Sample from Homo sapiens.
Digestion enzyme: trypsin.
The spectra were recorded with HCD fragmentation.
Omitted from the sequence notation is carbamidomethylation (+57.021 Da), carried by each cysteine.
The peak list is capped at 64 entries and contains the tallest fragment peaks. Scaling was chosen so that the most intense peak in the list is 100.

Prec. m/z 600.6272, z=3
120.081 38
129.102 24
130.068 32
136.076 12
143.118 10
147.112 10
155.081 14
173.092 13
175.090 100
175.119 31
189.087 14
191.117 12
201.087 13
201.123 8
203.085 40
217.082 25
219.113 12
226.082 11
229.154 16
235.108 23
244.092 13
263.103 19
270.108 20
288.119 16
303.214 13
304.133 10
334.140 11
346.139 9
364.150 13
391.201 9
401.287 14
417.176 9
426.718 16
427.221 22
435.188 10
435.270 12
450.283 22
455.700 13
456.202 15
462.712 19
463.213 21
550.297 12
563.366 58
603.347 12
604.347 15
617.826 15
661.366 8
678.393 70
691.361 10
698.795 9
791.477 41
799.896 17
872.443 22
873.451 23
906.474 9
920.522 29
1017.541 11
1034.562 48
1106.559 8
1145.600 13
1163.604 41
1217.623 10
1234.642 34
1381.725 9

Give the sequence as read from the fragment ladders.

Converting the precursor at m/z 600.6272 (3+) to neutral mass gives 1798.860 Da.

y ions: C-terminus first, starting mass water plus a proton (19.018):
y1 147.112: +128.094 = K
y2 303.214: +156.102 = R
y3 450.283: +147.069 = F
y4 563.366: +113.083 = L/I
y5 678.393: +115.027 = D
y6 791.477: +113.084 = L/I
y7 920.522: +129.045 = E
y8 1034.562: +114.040 = N
y9 1163.604: +129.042 = E
y10 1234.642: +71.038 = A
Subtract the last y ion from the whole peptide (MH+): 565.23 = a stretch that the mass alone does not identify

b ladder, read from the N-terminal end, beginning with a proton (1.007):
b2 203.085: +202.078 = a gap, perhaps A + M, or D + S, or T + T
b3 304.133: +101.048 = T

Given the precursor mass, the b ion at 304.133 and the y ion at 1234.642 break bonds that are 262.10 apart: a gap, perhaps D + F, or M + M

Partial sequence: <202.078>T<262.10>AENELDLFRK. Each L may be isoleucine.

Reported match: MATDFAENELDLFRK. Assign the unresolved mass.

Gap 202.078 -> MA (202.078)
Gap 262.10 -> DF (262.095)
Calculated mass 1798.856 Da; observed 1798.860 Da.

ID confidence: 99%
Peak identities: 175.090 a2, 678.393 y5, 563.366 y4, 1034.562 y8, 791.477 y6, 1163.604 y9, 203.085 b2, 120.081 F immonium, 1234.642 y10, 920.522 y7, 217.082 int. TD, 129.102 y1-H2O, 235.108 int. DF-CO, 450.283 y3, 270.108 int. ATD-H2O, 263.103 int. DF, 288.119 int. ATD, 617.826 y10²⁺, 155.081 int. AT-H2O, 189.087 int. TD-CO, 303.214 y2, 244.092 int. EN, 201.087 int. AE, 173.092 int. AT, 1145.600 y9-H2O, 364.150 int. TDF, 219.113 int. FA, 191.117 int. FA-CO, 1017.541 y8-NH3, 226.082 int. EN-H2O, 334.140 int. DFA, 304.133 b3, 1217.623 y10-NH3, 691.361 y11²⁺, 435.188 int. ATDF, 147.112 y1, 346.139 int. TDF-H2O, 661.366 y5-NH3